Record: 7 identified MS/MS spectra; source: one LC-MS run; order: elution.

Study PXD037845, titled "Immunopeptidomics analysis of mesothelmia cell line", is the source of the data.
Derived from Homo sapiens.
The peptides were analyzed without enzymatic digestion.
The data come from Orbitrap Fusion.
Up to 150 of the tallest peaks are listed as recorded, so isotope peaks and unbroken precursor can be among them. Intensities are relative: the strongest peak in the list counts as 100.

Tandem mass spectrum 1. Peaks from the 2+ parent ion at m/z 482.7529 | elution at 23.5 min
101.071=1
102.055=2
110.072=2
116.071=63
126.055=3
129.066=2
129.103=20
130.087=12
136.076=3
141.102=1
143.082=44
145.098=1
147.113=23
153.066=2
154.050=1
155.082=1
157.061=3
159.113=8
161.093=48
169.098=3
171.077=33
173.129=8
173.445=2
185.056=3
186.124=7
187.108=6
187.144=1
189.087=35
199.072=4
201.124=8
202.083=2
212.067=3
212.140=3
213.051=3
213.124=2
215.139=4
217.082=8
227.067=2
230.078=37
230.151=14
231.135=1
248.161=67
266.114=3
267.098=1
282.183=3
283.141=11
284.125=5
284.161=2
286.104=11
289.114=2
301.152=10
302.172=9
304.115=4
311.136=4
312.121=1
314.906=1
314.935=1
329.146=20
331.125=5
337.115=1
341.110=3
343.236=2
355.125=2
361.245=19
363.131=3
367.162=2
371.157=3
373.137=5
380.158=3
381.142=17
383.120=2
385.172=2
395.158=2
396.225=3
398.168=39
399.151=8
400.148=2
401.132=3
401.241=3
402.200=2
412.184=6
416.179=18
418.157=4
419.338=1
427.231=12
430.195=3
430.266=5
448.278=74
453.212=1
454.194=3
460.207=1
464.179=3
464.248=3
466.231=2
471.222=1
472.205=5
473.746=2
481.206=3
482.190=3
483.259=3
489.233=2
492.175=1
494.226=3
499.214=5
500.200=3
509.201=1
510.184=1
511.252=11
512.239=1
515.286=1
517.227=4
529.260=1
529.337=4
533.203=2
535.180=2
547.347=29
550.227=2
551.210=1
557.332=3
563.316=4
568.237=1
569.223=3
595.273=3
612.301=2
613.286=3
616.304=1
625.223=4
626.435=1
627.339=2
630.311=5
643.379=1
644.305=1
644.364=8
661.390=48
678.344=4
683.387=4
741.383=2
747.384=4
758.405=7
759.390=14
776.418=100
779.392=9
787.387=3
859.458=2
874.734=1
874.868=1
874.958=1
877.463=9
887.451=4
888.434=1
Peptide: STDNVSITK (99%)
Elemental formula: C39H69N11O17; Backbone bonds with an ion: 8 of 8; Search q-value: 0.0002; Protein's organism: Homo sapiens
Marked peaks:
- 776.42: y7
- 448.28: y4
- 248.16: y2
- 661.39: y6
- 161.09: a2
- 230.08: int(DN)
- 189.09: b2
- 171.08: b2-H2O
- 547.35: y5
- 147.11: y1
- 129.10: y1-H2O
- 329.15: int(DNV)
- 361.25: y3
- 416.18: int(DNVS)
- 759.39: y7-NH3
- 230.15: y2-H2O
- 130.09: y1-NH3
- 283.14: int(NVS-H2O)
- 286.10: b3-H2O
- 301.15: int(NVS)
- 302.17: int(SIT)
- 877.46: y8
- 217.08: int(TD)
- 173.13: int(SI-CO)
- 159.11: int(VS-CO)
- 644.36: y6-NH3
- 201.12: int(SI)
- 758.41: y7-H2O
- 187.11: int(VS)
- 430.27: y4-H2O
- 331.13: int(TDN)
- 499.21: b5-H2O
- 517.23: b5
- 215.14: int(IT)
- 418.16: b4
- 199.07: int(TD-H2O)
- 304.12: b3
- 529.34: y5-H2O
- 500.20: b5-NH3
- 401.13: b4-NH3
- 401.24: int(VSIT)
- 430.20: int(TDNV)
- 169.10: int(VS-H2O)
- 473.75: parent-H2O++
- 859.46: y8-H2O
- 284.16: int(SIT-H2O)
- 202.08: int(DN-CO)
- 489.23: a5
- 343.24: y3-H2O
- 400.15: b4-H2O
- 231.14: y2-NH3
- 187.14: int(IT-CO)
- 643.38: y6-H2O

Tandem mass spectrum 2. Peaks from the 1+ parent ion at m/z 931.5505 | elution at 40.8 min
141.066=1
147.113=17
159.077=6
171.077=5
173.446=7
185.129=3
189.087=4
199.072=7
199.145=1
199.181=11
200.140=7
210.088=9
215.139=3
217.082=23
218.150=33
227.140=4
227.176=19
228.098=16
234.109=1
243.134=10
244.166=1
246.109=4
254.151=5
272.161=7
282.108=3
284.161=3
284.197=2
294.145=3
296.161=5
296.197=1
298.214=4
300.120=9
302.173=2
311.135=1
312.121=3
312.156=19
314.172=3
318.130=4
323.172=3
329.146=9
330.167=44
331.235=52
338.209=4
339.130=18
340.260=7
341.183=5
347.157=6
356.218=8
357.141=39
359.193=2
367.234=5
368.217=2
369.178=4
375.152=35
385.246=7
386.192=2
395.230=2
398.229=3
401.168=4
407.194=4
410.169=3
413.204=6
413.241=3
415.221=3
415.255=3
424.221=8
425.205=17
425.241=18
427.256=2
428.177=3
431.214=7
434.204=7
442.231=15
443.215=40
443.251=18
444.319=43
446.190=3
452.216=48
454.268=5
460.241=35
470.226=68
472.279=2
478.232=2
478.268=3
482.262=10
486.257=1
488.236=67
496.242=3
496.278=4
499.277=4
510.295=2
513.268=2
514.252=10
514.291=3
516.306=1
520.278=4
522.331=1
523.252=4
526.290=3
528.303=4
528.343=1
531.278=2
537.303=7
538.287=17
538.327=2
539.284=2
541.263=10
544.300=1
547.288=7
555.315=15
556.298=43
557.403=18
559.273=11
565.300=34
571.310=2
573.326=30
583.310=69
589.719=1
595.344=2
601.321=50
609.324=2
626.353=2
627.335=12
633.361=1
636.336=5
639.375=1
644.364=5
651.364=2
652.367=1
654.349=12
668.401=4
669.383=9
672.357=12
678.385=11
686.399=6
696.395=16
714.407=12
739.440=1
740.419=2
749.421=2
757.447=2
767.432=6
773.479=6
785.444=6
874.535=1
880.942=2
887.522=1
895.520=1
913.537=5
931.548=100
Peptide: GTSELLLAK (99%)
Elemental formula: C41H74N10O14; Backbone bonds with an ion: 7 of 8; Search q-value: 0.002
Marked peaks:
- 931.55: parent
- 583.31: b6-H2O
- 470.23: b5-H2O
- 488.24: b5
- 331.24: y3
- 601.32: b6
- 330.17: int(SEL)
- 444.32: y4
- 357.14: b4-H2O
- 375.15: b4
- 460.24: a5
- 218.15: y2
- 573.33: a6
- 312.16: int(SEL-H2O)
- 443.25: int(SELL)
- 557.40: y5
- 147.11: y1
- 696.40: b7-H2O
- 714.41: b7
- 300.12: int(TSE-H2O)
- 356.22: int(ELL)
- 200.14: y2-H2O
- 431.21: int(TSEL)
- 340.26: int(LLL)
- 773.48: y7
- 767.43: b8-H2O
- 159.08: b2
- 785.44: b8
- 347.16: a4
- 913.54: parent-H2O
- 318.13: int(TSE)
- 298.21: int(LLA)
- 338.21: int(ELL-H2O)
- 246.11: b3
- 757.45: a8

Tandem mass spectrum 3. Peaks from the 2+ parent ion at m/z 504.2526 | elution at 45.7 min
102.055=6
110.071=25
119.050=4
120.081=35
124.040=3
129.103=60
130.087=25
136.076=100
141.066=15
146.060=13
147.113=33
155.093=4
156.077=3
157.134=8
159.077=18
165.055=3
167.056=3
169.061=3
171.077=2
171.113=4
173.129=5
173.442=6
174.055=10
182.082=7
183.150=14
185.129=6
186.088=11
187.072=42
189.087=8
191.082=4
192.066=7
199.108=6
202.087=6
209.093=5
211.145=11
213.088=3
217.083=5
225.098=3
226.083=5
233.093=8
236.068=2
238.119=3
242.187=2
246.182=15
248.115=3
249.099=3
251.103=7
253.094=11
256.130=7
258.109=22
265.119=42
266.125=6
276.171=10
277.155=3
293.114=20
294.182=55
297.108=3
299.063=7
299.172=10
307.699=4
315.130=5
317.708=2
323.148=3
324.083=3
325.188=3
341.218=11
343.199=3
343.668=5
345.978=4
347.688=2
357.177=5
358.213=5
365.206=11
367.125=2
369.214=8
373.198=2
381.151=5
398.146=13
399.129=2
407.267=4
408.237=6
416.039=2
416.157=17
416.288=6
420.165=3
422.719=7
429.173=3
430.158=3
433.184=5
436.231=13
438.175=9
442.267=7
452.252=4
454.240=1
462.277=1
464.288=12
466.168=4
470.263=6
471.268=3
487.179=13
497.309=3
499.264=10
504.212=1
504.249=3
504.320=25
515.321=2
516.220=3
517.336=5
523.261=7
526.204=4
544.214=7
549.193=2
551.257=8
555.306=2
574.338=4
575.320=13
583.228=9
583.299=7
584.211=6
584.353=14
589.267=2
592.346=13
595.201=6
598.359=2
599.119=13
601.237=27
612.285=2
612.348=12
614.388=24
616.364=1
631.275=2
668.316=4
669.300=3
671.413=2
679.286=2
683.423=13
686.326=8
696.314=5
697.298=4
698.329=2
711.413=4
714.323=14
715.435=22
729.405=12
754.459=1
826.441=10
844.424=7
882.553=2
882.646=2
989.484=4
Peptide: YDHQGIFK (99%)
Elemental formula: C47H66N12O13; Backbone bonds with an ion: 7 of 7; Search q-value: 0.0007; Protein's organism: Homo sapiens
Marked peaks:
- 136.08: imm(Y)
- 129.10: y1-H2O
- 294.18: y2
- 120.08: imm(F)
- 147.11: y1
- 601.24: b5
- 130.09: y1-NH3
- 110.07: imm(H)
- 416.16: b3
- 714.32: b6
- 575.32: y5-NH3
- 436.23: int(HQGI)
- 592.35: y5
- 398.15: b3-H2O
- 464.29: y4
- 729.41: y6
- 365.21: y6++
- 299.17: int(QGI)
- 276.17: y2-H2O
- 583.23: b5-H2O
- 438.18: int(DHQG)
- 686.33: a6
- 422.72: y7++
- 544.21: b4
- 251.10: a2
- 584.21: b5-NH3
- 696.31: b6-H2O
- 381.15: int(DHQ)
- 697.30: b6-NH3
- 526.20: b4-H2O
- 407.27: y3
- 323.15: int(HQG)
- 504.25: parent++
- 516.22: a4
- 277.16: y2-NH3
Likely interfering peptide: YETPTGIKV, 2+, precursor 504.28. Ions: y2 246.18, b2 293.11, y4 416.29, y5 517.34, y6 614.39, y7 715.44

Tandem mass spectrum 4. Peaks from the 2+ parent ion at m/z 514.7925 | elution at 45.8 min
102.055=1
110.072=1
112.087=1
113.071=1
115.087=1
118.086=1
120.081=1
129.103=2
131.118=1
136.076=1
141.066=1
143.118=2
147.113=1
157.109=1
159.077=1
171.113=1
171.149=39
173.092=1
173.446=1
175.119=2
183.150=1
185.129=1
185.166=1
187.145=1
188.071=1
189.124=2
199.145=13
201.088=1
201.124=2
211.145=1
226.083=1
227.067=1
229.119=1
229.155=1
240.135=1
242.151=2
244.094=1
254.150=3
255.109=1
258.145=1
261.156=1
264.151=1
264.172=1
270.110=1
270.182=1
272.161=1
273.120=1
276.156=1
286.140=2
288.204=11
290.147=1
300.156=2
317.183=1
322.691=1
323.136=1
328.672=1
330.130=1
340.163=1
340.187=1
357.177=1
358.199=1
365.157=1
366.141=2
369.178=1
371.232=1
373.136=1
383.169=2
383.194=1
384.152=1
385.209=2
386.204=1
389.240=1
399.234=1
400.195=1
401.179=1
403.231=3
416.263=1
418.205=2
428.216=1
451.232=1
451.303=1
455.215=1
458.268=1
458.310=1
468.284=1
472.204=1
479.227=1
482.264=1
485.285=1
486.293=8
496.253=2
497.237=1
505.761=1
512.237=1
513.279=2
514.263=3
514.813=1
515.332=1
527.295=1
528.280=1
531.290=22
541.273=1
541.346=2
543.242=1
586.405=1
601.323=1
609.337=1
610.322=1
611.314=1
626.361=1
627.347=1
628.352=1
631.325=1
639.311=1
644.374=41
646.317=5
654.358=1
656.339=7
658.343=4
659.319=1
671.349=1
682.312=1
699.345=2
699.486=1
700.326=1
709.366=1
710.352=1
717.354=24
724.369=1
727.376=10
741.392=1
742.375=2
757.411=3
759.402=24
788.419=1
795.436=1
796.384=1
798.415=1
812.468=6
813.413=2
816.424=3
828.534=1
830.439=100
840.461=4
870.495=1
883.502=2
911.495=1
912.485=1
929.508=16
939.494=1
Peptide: VVADIQDRI (99%)
Elemental formula: C44H77N13O15; Backbone bonds with an ion: 7 of 8; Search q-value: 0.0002; Protein's organism: Homo sapiens
Marked peaks:
- 830.44: y7
- 644.37: y5
- 171.15: a2
- 759.40: y6
- 531.29: y4
- 929.51: y8
- 199.15: b2
- 288.20: y2
- 403.23: y3
- 813.41: y7-NH3
- 201.12: int(DI-CO)
- 286.14: int(VAD)
- 513.28: y4-H2O
- 143.12: int(VA-CO)
- 300.16: int(ADI)
- 742.38: y6-NH3
- 385.21: b4
- 242.15: int(IQ)
- 911.50: y8-H2O
- 357.18: int(DIQ)
- 627.35: y5-NH3
- 171.11: int(VA)
- 244.09: int(QD)
- 386.20: y3-NH3
- 270.18: b3
- 428.22: int(ADIQ)
- 229.12: int(DI)
- 628.35: y5-NH3 13C
- 400.20: int(QDR)
- 322.69: y5++
- 112.09: imm(R-NH3)
- 912.49: y8-NH3
- 472.20: int(DIQD)

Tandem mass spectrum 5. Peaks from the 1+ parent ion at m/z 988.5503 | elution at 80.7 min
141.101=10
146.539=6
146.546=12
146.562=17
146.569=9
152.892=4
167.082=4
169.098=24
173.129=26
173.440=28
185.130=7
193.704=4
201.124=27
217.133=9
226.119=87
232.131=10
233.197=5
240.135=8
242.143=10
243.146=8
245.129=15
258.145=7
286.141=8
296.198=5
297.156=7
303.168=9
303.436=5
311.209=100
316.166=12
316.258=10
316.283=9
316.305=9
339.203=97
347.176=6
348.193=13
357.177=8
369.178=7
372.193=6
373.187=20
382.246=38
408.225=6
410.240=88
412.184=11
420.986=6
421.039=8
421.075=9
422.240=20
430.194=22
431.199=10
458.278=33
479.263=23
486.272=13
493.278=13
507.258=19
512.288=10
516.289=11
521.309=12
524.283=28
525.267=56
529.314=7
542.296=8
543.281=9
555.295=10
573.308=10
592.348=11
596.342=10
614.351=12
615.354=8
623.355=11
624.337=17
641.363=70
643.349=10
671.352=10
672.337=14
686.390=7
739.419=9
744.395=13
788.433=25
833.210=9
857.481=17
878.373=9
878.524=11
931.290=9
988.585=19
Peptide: TVFPAGLANV (99%)
Elemental formula: C46H73N11O13; Backbone bonds with an ion: 6 of 9; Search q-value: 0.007; Protein's organism: Homo sapiens
Marked peaks:
- 641.36: y7
- 201.12: b2
- 173.13: a2
- 788.43: y8
- 624.34: y7-NH3
- 348.19: b3
- 516.29: b5
- 232.13: y2
- 573.31: b6
- 555.30: b6-H2O
- 739.42: b8-H2O
- 303.17: y3
- 686.39: b7

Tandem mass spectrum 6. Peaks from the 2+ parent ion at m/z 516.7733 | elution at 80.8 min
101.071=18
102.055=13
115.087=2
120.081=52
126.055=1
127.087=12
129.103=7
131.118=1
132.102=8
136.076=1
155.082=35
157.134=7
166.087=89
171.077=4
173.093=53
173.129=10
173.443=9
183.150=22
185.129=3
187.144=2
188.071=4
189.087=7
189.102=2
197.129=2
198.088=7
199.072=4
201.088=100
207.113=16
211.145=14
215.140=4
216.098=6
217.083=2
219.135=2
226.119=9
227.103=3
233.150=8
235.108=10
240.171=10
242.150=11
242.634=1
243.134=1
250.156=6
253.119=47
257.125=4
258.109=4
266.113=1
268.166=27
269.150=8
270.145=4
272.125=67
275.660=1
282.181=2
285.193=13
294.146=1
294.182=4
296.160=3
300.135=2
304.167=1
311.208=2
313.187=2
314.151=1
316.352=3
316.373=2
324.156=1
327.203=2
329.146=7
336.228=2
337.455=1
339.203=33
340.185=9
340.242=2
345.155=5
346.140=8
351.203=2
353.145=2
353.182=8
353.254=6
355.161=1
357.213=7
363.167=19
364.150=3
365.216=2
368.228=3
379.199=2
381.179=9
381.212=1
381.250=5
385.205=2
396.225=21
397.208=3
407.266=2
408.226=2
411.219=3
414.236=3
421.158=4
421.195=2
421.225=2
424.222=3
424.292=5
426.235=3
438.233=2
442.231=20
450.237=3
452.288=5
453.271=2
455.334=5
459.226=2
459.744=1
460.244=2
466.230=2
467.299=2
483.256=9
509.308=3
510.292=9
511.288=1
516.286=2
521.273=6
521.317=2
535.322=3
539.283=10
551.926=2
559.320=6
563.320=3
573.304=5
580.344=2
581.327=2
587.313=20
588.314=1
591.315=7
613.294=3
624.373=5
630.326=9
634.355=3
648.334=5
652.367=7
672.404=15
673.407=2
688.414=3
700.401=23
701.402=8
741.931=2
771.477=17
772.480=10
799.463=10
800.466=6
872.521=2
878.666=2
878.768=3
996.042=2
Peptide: AEALGPLQSF (99%)
Elemental formula: C47H73N11O15; Backbone bonds with an ion: 8 of 9; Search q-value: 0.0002
Marked peaks:
- 201.09: b2
- 166.09: y1
- 272.13: b3
- 173.09: a2
- 120.08: imm(F)
- 253.12: y2
- 155.08: int(GP)
- 339.20: int(PLQ)
- 268.17: int(LGP)
- 183.15: int(PL-CO)
- 396.23: int(GPLQ)
- 442.23: b5
- 363.17: y3-H2O
- 101.07: imm(Q)
- 211.15: int(PL)
- 102.06: imm(E)
- 127.09: int(GP-CO)
- 242.15: int(LQ)
- 539.28: b6
- 235.11: y2-H2O
- 381.18: y3
- 630.33: y6-H2O
- 357.21: a4
- 157.13: int(AL-CO)
- 591.32: y5
- 198.09: int(QS-H2O)
- 652.37: b7
- 216.10: int(QS)
- 521.27: b6-H2O
- 648.33: y6
- 624.37: a7
- 573.30: y5-H2O
- 381.25: int(LGPL)
- 634.36: b7-H2O
- 414.24: a5
- 424.22: b5-H2O
- 426.24: int(PLQS)
- 185.13: int(AL)
- 364.15: y3-NH3
- 385.21: b4
- 511.29: a6

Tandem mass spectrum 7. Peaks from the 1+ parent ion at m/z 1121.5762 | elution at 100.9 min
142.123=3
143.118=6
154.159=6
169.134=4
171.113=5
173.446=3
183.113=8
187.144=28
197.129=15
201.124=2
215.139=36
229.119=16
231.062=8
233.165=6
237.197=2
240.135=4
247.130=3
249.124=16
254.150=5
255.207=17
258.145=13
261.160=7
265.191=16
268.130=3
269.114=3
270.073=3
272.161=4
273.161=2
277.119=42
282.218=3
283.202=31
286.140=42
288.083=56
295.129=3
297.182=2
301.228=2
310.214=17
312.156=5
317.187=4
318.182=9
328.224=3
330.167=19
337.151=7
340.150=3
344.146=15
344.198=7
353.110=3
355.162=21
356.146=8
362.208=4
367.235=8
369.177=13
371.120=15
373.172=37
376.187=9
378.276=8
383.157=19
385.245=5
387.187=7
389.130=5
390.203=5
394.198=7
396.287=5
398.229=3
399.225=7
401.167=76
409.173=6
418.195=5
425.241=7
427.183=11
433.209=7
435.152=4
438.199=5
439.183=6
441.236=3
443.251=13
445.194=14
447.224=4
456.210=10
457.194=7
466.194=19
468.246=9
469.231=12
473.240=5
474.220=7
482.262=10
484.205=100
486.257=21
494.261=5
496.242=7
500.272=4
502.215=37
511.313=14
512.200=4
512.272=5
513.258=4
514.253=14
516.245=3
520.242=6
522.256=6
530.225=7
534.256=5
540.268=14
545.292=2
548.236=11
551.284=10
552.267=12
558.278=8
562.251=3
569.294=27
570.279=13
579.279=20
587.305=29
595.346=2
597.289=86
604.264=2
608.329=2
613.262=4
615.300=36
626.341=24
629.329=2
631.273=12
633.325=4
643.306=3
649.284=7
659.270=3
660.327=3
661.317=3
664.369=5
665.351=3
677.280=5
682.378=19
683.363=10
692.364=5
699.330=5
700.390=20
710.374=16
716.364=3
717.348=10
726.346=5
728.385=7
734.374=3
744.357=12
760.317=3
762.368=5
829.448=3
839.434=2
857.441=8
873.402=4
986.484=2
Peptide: LTIDDGIFEV (99%)
Elemental formula: C51H80N10O18; Backbone bonds with an ion: 7 of 9; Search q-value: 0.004
Marked peaks:
- 597.29: b6-H2O
- 215.14: b2
- 615.30: b6
- 587.31: a6
- 187.14: a2
- 700.39: a7
- 229.12: y2-H2O
- 710.37: b7-H2O
- 540.27: b5-H2O
- 443.25: b4
- 376.19: y3-H2O
- 558.28: b5
- 857.44: b8-H2O
- 394.20: y3
- 728.39: b7
- 328.22: b3
- 247.13: y2
- 661.32: y6-H2O
- 986.48: b9-H2O